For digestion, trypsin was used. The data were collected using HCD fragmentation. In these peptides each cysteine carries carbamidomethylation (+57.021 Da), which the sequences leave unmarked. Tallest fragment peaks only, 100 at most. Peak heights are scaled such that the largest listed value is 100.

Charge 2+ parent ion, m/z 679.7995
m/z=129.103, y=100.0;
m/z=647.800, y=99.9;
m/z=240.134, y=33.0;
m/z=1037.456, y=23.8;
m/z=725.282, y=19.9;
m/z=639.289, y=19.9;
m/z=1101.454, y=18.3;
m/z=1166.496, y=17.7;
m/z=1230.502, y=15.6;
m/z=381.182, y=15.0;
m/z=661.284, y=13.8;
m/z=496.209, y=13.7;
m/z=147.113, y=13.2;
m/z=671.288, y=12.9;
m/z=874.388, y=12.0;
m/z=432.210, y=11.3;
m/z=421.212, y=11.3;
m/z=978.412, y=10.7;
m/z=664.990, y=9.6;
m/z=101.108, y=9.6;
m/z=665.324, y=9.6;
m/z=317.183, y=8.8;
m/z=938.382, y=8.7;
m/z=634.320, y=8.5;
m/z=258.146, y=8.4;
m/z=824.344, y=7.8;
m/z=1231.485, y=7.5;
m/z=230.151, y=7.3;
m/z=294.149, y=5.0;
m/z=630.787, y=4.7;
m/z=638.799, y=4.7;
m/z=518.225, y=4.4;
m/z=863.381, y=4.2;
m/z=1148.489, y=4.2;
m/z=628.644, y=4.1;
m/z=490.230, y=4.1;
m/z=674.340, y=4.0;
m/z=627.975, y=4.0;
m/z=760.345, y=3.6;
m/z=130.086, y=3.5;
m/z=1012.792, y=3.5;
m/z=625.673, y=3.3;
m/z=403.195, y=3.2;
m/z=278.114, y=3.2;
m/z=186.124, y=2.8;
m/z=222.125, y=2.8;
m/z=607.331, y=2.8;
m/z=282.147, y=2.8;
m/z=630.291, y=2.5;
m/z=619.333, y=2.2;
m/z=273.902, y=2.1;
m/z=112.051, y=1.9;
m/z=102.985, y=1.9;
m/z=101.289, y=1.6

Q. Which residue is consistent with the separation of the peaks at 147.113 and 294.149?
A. Spacing 147.036 -> methionine (M) with oxidation, residue mass 147.035.

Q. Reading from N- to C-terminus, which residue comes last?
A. Lysine, i.e. K.

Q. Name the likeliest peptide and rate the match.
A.
  KEYNVNDDSM[+15.9949]K (0.99)

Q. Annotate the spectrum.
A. 147.11 y1, 294.15 y2, 381.18 y3, 496.21 y4, 725.28 y6, 824.34 y7, 938.38 y8, 1101.45 y9, 1230.50 y10, 258.15 b2, 421.21 b3, 634.32 b5, 863.38 b7, 978.41 b8, 129.10 y1-H2O, 130.09 y1-NH3, 317.18 y3-CH4SO, 432.21 y4-CH4SO, 661.28 y6-CH4SO, 760.35 y7-CH4SO, 874.39 y8-CH4SO, 1037.46 y9-CH4SO, 1166.50 y10-CH4SO, 240.13 b2-H2O, 403.20 b3-H2O, 518.23 b4-NH3, 1148.49 b10-CH4SO, 101.11 a1, 230.15 a2, 647.80 parent-CH4SO(2+), 671.29 parent-NH3(2+)

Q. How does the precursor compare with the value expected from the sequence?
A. We calculate m/z 679.7983, so the error is +1.8 ppm.

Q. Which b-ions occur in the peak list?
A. b2, b3, b5, b7 and b8.

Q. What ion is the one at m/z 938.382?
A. At m/z 938.382 the ion is y8, which denotes the last 8 residues (NVNDDSMK), charge 1+.